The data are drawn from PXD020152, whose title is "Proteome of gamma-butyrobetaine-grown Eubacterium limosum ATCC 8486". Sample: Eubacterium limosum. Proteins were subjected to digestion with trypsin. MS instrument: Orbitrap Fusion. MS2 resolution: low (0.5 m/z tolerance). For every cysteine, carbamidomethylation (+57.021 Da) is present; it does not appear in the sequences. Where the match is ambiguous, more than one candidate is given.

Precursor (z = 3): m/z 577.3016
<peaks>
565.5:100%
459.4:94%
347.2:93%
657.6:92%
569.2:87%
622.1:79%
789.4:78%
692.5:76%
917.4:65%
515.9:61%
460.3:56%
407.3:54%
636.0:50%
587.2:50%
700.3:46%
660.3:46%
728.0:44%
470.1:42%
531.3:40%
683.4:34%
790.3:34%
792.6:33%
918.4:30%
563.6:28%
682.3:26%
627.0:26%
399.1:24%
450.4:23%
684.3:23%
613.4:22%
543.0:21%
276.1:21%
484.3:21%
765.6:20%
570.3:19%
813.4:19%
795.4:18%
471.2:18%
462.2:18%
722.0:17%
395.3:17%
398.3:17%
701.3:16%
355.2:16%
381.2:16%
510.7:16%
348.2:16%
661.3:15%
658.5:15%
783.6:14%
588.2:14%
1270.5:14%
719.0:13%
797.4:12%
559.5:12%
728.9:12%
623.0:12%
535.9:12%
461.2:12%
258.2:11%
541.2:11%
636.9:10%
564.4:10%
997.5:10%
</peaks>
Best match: EASEAVLLQEEALAEK
P(correct): 0.99
Calculated monoisotopic mass: 1728.8782 Da | Intensity explained: 79% | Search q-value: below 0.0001 | Stretches of unproven order: E1-A2
Fragment assignments: 258.2 = y2-H2O, 276.1 = y2, 347.2 = y3, 395.3 = y7++, 398.3 = b8-H2O++, 399.1 = b4-H2O, 407.3 = b8++, 459.4 = y8++, 460.3 = y4, 461.2 = y4 13C, 462.2 = b9-H2O++, 470.1 = b5-H2O, 515.9 = y9++, 531.3 = y5, 535.9 = b10++, 569.2 = b6-H2O, 570.3 = b6-H2O 13C, 587.2 = b6, 588.2 = b6 13C, 622.1 = y11++, 627.0 = b12-H2O++, 636.0 = b12++, 657.6 = y12++, 660.3 = y6, 661.3 = y6 13C, 682.3 = b7-H2O, 683.4 = b13-H2O++, 692.5 = b13++, 700.3 = b7, 701.3 = b7 13C, 719.0 = b14-H2O++, 722.0 = y13++, 728.0 = b14++, 765.6 = y14++, 783.6 = b15-H2O++, 789.4 = y7, 790.3 = y7 13C, 792.6 = b15++, 795.4 = b8-H2O, 813.4 = b8, 917.4 = y8, 918.4 = y8 13C, 1270.5 = b12